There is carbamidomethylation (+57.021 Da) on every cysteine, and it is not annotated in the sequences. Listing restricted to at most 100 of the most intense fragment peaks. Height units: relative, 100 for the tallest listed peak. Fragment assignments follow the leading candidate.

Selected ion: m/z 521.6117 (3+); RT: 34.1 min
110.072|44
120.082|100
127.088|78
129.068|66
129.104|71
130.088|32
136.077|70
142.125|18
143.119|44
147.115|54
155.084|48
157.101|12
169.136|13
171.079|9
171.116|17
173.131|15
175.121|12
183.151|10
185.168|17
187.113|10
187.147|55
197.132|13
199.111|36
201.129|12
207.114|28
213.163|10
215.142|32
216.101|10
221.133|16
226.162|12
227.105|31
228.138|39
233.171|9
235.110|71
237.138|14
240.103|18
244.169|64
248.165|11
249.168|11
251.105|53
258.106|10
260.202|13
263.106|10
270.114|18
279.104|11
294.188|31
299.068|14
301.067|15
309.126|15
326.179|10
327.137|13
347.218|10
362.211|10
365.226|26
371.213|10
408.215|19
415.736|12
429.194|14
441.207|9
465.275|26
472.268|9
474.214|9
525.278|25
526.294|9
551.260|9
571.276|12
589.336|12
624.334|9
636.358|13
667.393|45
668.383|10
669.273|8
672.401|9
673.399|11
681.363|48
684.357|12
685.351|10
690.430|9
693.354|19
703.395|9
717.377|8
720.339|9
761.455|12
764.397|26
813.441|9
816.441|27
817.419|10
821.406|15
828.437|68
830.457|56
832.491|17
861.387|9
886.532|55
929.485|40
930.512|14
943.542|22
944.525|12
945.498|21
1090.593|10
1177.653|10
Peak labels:
immonium F: 120.082
y1-18: 129.104
immonium Y: 136.077
b2: 129.068
y7: 830.457
y1: 147.115
y6: 667.393
immonium H: 110.072
y1-17: 130.088
y8: 943.542
b3-18: 240.103
y2: 260.202
y7^2+: 415.736
y10^2+: 589.336
b3: 258.106
y9: 1090.593
y10: 1177.653
y7-17: 813.441
y8^2+: 472.268
Shortlist:
1. GAEQSFLYGNHVLK - secure
Elemental formula: C71H107N19O21
Calculated monoisotopic mass: 1561.7889 Da
Precursor error: +15.6 ppm
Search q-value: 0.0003
Protein: 60S ribosome subunit biogenesis protein NIP7 homolog (NIP7, Q9Y221)
Protein positions: 102-115
Precursor neutral mass: 1561.813 Da
Order taken from the database: G1-A2, G9-V12

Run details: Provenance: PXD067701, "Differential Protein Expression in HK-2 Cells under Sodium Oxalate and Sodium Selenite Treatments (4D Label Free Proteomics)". Source organism: Homo sapiens. Experimental condition: strain: HK-2; material: cells; treatment: sodium oxalate. The proteins underwent trypsin digestion. Recorded with HCD fragmentation (instrument: Q Exactive).